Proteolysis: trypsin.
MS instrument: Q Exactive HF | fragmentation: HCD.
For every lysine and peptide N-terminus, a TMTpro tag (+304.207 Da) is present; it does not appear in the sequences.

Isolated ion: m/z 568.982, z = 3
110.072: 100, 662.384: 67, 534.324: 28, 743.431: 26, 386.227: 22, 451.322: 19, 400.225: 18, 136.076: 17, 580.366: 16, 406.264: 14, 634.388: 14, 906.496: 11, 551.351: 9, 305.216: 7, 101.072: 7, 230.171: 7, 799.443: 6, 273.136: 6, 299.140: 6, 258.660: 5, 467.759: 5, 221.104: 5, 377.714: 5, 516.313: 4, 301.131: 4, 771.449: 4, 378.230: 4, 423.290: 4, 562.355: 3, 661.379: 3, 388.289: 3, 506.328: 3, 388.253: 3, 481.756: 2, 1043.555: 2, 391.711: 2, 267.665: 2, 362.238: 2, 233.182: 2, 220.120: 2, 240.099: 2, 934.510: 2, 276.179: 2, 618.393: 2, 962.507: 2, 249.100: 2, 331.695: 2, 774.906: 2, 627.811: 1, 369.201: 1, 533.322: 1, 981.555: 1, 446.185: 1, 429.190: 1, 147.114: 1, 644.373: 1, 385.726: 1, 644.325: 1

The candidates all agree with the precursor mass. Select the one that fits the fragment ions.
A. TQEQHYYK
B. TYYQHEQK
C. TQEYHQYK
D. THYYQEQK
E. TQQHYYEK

E, i.e. TQQHYYEK. How many b and y ions does each candidate match? 4 for A, 3 for B, 4 for C, 3 for D and 13 for E.

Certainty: 99%
Assigned peaks: imm. H = 110.072; b(3) = 662.384; b(2) = 534.324; y(3) = 743.431; y(1) = 451.322; b(4) 2+ = 400.225; imm. Y = 136.076; y(2) = 580.366; b(1) = 406.264; a(3) = 634.388; y(4) = 906.496; tag ion = 305.216; imm. Q = 101.072; b(4) = 799.443; internal-HY-CO = 273.136; b(2)-H2O = 516.313; internal-HY = 301.131; a(4) = 771.449; y(2)-H2O = 562.355; a(2) = 506.328; b(5) 2+ = 481.756; y(5) = 1043.555; b(4)-NH3 2+ = 391.711; a(5) = 934.510; b(5) = 962.507; b(7) 2+ = 627.811; internal-QHY = 429.190; b(3)-H2O = 644.373